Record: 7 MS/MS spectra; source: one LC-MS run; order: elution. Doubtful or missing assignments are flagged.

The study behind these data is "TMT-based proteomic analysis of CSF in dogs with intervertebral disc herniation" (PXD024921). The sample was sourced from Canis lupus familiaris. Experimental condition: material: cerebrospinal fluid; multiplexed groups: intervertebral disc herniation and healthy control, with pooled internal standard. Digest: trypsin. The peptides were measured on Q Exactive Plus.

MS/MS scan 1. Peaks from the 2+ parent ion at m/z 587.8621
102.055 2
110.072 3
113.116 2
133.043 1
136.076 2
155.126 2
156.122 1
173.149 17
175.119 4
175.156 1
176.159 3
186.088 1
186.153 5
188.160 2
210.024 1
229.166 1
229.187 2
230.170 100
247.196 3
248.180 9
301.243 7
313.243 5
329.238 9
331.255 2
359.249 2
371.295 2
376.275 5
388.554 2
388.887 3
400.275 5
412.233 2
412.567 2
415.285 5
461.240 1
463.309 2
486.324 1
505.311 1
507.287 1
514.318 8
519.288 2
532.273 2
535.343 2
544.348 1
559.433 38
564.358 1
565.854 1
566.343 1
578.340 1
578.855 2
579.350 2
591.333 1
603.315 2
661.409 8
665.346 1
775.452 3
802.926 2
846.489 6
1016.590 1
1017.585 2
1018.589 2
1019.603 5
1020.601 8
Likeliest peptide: (tmt)-VANPTK(tmt)S 95%
Elemental formula: C46[13C]8H93N11[15N]2O15
Residues whose order the peaks leave open: none
Matched peaks: tag ion = 230.170, a1 = 301.243, b1 = 329.238, b2 = 400.275, y2 = 463.309, a3 = 486.324, b3 = 514.318, b6^2 = 535.343, y3 = 564.358, precursor-H2O^2 = 578.855, precursor-NH3^2 = 579.350, y4 = 661.409, y5 = 775.452, y6 = 846.489

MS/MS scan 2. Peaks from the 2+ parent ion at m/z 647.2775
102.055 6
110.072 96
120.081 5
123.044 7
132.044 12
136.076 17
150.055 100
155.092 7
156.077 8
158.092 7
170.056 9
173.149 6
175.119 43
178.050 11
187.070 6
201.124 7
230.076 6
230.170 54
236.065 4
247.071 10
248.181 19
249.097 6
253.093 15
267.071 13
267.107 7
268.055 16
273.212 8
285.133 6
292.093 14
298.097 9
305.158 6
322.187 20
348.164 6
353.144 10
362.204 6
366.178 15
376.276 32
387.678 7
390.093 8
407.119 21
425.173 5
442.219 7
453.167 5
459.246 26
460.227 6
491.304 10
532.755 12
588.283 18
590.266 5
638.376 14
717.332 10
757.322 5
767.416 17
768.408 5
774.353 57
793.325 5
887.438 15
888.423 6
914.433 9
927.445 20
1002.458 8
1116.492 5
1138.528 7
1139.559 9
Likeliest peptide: no peptide assigned

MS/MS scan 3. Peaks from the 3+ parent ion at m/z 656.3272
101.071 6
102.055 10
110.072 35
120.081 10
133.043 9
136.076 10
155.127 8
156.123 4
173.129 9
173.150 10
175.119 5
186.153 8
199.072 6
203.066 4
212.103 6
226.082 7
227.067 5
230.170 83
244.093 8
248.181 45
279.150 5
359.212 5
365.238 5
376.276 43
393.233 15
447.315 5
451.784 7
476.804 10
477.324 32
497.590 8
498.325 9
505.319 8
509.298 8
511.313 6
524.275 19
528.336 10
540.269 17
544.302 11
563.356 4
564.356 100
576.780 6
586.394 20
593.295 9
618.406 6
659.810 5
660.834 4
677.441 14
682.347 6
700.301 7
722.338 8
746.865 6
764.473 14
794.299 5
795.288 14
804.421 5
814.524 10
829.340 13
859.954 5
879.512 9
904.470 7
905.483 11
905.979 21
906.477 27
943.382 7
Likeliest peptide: unidentified

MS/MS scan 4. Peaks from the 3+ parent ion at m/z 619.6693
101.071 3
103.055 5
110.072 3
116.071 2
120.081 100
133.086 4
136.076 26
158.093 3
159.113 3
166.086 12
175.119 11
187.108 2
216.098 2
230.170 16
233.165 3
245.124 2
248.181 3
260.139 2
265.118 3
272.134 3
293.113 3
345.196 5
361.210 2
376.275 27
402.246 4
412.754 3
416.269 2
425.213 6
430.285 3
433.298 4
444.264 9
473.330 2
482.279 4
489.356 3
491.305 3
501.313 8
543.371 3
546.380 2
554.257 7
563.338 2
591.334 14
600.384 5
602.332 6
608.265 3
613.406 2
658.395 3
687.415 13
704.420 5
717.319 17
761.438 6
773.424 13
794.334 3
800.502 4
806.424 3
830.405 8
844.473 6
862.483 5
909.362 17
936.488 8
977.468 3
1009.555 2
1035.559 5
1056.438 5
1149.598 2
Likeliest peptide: unknown

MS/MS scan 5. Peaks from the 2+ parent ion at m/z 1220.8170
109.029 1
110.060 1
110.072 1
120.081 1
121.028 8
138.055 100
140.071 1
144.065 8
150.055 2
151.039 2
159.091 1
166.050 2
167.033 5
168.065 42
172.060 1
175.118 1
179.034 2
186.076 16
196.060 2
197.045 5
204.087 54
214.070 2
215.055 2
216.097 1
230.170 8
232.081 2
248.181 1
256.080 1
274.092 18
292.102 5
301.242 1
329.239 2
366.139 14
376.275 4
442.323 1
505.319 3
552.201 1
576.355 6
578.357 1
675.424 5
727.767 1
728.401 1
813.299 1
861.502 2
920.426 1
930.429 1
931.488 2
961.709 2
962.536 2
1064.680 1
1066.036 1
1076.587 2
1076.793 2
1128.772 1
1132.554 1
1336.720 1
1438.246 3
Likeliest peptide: no peptide assigned

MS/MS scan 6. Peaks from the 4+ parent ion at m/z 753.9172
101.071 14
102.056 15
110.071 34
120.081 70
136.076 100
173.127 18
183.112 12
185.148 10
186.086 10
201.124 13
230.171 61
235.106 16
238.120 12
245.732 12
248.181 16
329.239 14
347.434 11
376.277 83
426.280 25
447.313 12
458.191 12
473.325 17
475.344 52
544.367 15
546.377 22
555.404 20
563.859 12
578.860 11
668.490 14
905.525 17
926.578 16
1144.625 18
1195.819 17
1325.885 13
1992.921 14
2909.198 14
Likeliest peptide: none found

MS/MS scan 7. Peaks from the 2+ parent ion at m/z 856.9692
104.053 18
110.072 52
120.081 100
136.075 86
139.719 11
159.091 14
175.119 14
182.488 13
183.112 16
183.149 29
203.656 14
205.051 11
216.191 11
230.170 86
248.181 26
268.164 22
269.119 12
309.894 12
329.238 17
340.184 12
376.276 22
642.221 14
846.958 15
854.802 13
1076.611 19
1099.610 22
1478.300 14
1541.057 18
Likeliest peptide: no reliable match